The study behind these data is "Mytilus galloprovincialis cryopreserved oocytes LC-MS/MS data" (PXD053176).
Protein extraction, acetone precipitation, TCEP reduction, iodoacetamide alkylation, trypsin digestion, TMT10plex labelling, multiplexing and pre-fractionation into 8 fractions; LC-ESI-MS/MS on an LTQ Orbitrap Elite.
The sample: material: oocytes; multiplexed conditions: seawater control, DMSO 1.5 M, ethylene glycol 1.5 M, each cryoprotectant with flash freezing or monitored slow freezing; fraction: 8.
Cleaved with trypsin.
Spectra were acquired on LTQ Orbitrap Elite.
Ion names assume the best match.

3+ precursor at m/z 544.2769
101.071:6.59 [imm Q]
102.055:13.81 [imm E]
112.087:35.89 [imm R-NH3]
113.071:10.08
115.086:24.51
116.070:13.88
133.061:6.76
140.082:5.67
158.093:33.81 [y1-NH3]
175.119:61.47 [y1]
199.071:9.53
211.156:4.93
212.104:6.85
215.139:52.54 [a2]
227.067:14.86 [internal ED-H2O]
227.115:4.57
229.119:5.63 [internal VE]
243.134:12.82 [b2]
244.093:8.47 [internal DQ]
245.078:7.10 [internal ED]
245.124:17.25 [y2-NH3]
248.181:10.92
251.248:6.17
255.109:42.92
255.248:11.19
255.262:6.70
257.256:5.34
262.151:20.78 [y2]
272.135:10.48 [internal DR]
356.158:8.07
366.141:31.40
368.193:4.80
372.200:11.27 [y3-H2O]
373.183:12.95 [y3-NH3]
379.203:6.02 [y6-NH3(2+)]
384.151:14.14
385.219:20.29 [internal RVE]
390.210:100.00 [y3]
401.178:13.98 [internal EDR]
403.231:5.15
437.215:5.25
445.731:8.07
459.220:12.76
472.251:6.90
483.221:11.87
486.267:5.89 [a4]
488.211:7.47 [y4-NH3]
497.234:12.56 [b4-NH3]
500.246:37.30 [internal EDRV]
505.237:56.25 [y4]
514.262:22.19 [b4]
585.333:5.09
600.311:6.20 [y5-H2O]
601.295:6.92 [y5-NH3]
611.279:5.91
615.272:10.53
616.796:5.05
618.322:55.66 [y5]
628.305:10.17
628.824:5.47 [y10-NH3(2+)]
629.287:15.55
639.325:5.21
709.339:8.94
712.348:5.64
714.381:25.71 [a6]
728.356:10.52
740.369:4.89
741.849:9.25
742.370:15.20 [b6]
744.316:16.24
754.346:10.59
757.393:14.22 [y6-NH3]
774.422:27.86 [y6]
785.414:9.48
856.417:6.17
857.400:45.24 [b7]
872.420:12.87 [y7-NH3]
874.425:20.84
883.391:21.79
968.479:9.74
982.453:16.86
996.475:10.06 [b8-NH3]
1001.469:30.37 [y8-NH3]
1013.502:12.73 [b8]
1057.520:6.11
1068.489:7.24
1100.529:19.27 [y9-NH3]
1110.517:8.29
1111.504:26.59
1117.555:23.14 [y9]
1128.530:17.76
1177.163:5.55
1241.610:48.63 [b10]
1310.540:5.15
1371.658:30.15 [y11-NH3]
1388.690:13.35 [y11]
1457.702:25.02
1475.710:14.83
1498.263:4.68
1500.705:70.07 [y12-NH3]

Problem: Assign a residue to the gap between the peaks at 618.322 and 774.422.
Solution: The gap amounts to 156.100; the matching residue is arginine (R) at residue mass 156.101.

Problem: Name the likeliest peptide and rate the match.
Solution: LEDRVEDRLDQSR (prob. 0.99)

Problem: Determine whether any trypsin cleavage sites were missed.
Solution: 2 missed: after R4 and R8.